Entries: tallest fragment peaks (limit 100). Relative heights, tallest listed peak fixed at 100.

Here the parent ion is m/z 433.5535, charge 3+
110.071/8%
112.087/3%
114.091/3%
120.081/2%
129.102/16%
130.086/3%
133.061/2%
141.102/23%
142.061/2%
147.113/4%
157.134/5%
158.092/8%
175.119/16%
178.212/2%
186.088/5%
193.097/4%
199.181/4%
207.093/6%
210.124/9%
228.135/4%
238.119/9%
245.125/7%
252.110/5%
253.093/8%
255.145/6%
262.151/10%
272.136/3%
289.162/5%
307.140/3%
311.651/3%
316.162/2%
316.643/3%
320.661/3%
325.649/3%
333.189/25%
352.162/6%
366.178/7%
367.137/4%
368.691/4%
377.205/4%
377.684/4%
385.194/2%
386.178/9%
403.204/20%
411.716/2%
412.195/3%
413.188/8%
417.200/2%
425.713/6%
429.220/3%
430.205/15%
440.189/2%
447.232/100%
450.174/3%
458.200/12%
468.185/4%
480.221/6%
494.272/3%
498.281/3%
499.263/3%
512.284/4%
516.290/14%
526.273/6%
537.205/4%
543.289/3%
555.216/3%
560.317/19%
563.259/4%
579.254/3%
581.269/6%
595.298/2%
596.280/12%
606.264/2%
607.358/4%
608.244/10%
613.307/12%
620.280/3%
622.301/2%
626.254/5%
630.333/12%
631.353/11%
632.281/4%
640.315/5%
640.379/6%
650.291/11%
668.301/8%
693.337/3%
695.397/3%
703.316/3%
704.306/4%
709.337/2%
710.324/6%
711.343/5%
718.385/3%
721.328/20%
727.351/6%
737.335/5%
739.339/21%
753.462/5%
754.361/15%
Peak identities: 175.12 y1 +R, 262.15 y2 +S, 333.19 y3 +A, 447.23 y4 +N, 560.32 y5 +I, 631.35 y6 +A, 718.39 y7 +S, 366.18 b3 +IN[Deamidated]H, 480.22 b4 +N, 581.27 b5 +T, 668.30 b6 +S, 739.34 b7 +A, 158.09 y1-NH3, 245.13 y2-NH3, 316.16 y3-NH3, 429.22 y4-H2O, 430.21 y4-NH3, 543.29 y5-NH3, 563.26 b5-H2O, 650.29 b6-H2O, 325.65 b6-H2O(2+), 721.33 b7-H2O, 640.32 a6, 711.34 a7, 186.09 int. NA, 228.14 int. IN, 252.11 int. HN, 253.09 int. N[Deamidated]H, 367.14 int. N[Deamidated]HN, 440.19 int. HNTS, 468.19 int. N[Deamidated]HNT, 110.07 immonium H, 112.09 immonium R-NH3
Suggested sequence: IN[Deamidated]HNTSAINASR 0.60; alternatively INHN[Deamidated]TSAINASR 0.35
The site of the modification is ambiguous.

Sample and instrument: Source organism: Borreliella burgdorferi.